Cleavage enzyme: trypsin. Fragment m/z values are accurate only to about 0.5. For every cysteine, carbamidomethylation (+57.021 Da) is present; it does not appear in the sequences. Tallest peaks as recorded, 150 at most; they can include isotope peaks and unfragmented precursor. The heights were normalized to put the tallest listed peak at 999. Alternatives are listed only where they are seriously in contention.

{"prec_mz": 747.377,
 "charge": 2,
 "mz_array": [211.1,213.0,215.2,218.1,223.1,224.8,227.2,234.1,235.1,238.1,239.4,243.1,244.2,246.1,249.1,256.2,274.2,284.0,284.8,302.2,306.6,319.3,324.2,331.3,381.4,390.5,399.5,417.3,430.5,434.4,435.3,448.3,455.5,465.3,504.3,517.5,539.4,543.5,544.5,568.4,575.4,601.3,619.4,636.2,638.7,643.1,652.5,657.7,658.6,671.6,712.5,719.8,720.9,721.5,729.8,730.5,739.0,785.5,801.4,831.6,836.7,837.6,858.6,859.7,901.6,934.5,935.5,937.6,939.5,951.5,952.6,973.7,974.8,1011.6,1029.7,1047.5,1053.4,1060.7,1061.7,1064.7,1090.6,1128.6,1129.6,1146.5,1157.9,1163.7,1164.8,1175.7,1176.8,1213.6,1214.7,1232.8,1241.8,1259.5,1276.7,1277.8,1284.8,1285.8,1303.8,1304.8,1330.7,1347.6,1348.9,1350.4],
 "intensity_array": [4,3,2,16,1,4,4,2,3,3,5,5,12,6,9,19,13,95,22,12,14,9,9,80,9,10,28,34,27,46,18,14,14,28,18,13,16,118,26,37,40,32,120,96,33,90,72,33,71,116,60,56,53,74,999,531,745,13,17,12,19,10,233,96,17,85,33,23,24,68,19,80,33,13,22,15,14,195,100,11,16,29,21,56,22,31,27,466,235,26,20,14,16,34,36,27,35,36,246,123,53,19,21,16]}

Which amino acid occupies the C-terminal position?
Lysine (K)

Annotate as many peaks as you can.
331.3 (y(3) +LAK) | 430.5 (y(4) +V) | 543.5 (y(5) +L) | 658.6 (y(6) +D) | 858.6 (y(8) +EA) | 973.7 (y(9) +D) | 1060.7 (y(10) +S) | 1175.7 (y(11) +D) | 1303.8 (y(12) +K) | 652.5 (y(12) 2+) | 434.4 (b(3) +W[Trp->Kynurenin]KD) | 636.2 (b(5) +SD) | 951.5 (b(8) +EAD) | 1163.7 (b(10) +LV) | 1276.7 (b(11) +L) | 712.5 (y(7)-NH3) | 1285.8 (y(12)-H2O) | 417.3 (b(3)-NH3) | 619.4 (b(5)-NH3) | 934.5 (b(8)-NH3) | 1330.7 (b(12)-NH3) | 435.3 (b(3) 13C) | 544.5 (y(5) 13C) | 859.7 (y(8) 13C) | 935.5 (b(8)-NH3 13C) | 952.6 (b(8) 13C) | 974.8 (y(9) 13C) | 1061.7 (y(10) 13C) | 1164.8 (b(10) 13C) | 1176.8 (y(11) 13C) | 1277.8 (b(11) 13C) | 1304.8 (y(12) 13C)

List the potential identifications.
W[Trp->Kynurenin]KDSDEADLVLAK
Confidence: 90%

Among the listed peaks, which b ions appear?
b3, b5, b8, b10 and b11.